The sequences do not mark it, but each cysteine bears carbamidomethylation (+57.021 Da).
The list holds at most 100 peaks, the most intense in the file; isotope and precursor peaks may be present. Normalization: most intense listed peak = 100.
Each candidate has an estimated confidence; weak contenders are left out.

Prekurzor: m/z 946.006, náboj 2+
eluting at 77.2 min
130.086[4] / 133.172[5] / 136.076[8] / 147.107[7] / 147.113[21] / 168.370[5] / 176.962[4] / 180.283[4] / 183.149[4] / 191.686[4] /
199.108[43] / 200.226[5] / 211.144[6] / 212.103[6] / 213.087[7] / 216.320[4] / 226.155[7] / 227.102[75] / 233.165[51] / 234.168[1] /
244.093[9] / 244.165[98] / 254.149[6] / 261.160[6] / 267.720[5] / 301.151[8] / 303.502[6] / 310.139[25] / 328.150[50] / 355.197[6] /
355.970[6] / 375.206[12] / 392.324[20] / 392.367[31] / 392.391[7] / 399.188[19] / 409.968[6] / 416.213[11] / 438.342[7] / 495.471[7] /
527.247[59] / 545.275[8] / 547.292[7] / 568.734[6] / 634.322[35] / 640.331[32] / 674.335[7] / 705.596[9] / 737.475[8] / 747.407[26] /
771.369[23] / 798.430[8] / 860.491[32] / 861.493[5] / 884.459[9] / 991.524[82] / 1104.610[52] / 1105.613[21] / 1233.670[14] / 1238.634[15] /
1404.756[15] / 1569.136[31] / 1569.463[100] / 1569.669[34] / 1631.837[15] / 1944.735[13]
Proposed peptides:
1) FLPETAQIMLLSATMPK [very high]
Theoretical neutral mass: 1889.9995 Da | Share of listed intensity explained: 52% | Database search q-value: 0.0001 | Organism: Schistosoma mansoni | Measured neutral mass: 1889.997 Da | Residues whose order the peaks leave open: F1-L2, P3-E4, T5-Q7, A13-T14
Explained peaks:
y2	244.165
y9	991.524
internal PETAQ	527.247
y10	1104.610
a2	233.165
internal PET	328.150
y6	634.322
y8	860.491
internal PETAQI	640.331
y7	747.407
internal PET-H2O	310.139
y10 isotope	1105.613
y1	147.113
internal PETA	399.188
y13	1404.756
y3	375.206
internal TAQ	301.151
y2-H2O	226.155
y5	547.292
b2	261.160
y8 isotope	861.493
y1-NH3	130.086
a2 isotope	234.168

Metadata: Species sampled: Schistosoma mansoni. Sample details: material: esophageal fragment; time: adult, 45 days after mouse infection. enzyme=trypsin.